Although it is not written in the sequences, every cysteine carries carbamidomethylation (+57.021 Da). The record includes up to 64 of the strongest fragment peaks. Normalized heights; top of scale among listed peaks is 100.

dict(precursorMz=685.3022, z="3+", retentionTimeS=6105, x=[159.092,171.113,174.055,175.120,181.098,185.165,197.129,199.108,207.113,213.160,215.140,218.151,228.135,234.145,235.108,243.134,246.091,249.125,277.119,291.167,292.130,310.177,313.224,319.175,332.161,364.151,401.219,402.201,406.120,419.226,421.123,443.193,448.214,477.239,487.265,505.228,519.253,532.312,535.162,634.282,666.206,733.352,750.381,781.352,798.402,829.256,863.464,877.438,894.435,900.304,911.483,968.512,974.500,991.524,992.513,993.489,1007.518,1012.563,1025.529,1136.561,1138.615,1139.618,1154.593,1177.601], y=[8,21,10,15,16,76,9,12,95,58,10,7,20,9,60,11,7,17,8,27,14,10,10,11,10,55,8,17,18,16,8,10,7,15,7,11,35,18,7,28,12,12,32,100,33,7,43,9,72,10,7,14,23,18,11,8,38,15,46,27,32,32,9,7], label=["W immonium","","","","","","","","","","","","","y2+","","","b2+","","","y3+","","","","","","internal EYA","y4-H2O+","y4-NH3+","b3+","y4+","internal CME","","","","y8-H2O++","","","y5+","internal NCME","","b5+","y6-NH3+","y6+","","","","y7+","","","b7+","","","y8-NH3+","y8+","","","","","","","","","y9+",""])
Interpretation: MNCMEYAYQLW[Dioxidation]LQGSK
Confidence: strong
PTMs: dioxidation on W11
Cleavages seen: 11 of 15
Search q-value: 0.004
Neutral mass: 2052.885 Da
Order not shown by the fragments: M1-N2, M4-E5, Y6-A7, S15-K16

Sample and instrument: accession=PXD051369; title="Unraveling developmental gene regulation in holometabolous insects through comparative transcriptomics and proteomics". Organism: Bombyx mori. Conditions of this sample: material: whole animal; time: pupa, day 3 post-pupation; stage: pupa. Enzyme used for proteolysis: trypsin. MS2 spectra: HCD, acquired on Orbitrap Exploris 480.